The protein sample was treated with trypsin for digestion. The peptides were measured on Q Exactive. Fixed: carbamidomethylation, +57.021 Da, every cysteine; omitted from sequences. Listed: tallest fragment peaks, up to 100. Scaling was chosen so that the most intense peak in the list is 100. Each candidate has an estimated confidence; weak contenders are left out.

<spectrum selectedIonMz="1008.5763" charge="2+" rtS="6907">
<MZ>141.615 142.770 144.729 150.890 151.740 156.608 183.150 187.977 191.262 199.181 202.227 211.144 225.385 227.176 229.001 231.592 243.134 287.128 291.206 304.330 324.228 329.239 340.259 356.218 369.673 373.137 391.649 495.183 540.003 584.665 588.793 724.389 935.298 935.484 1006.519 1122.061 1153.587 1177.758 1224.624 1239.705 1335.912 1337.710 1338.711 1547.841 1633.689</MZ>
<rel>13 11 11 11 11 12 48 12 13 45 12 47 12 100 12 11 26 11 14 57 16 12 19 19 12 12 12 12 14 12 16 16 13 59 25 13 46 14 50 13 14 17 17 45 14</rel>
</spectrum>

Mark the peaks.
183.150: int(PL-CO), 199.181: a2, 211.144: int(PL), 227.176: b2, 243.134: int(LE), 324.228: int(PLL), 340.259: b3, 356.218: int(LLE), 724.389: y6, 935.484: y8, 1006.519: y9, 1153.587: y10, 1224.624: y11, 1337.710: y12, 1338.711: y12+i, 1547.841: y14

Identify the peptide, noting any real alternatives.
LLLEPLLAFAPNSLTFEK (prob. 99%)